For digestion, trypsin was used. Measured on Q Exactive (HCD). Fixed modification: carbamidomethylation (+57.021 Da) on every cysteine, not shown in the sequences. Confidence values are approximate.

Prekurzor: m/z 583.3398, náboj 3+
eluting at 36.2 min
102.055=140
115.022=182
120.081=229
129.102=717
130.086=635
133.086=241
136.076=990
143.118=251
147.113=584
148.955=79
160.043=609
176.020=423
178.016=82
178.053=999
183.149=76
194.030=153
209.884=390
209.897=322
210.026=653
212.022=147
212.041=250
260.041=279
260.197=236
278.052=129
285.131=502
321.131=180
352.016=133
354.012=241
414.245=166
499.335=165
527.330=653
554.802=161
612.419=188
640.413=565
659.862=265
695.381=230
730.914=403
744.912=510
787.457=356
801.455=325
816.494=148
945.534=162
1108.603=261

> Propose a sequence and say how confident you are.
1. RISGLIYEETRAVLK	99%

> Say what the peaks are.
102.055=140 [imm. E]
115.022=182 [none]
120.081=229 [none]
129.102=717 [y1-18]
130.086=635 [y1-17]
133.086=241 [none]
136.076=990 [imm. Y]
143.118=251 [none]
147.113=584 [y1]
148.955=79 [none]
160.043=609 [none]
176.020=423 [none]
178.016=82 [none]
178.053=999 [none]
183.149=76 [none]
194.030=153 [none]
209.884=390 [none]
209.897=322 [none]
210.026=653 [none]
212.022=147 [none]
212.041=250 [none]
260.041=279 [none]
260.197=236 [y2]
278.052=129 [none]
285.131=502 [none]
321.131=180 [none]
352.016=133 [none]
354.012=241 [none]
414.245=166 [b4]
499.335=165 [a5]
527.330=653 [b5]
554.802=161 [y9^2]
612.419=188 [a6]
640.413=565 [b6]
659.862=265 [b11^2]
695.381=230 [b12^2]
730.914=403 [y13-18^2]
744.912=510 [b13^2]
787.457=356 [y14-18^2]
801.455=325 [b14^2]
816.494=148 [y7]
945.534=162 [y8]
1108.603=261 [y9]

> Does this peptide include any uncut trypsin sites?
Total missed: 2 (after R1 and R11).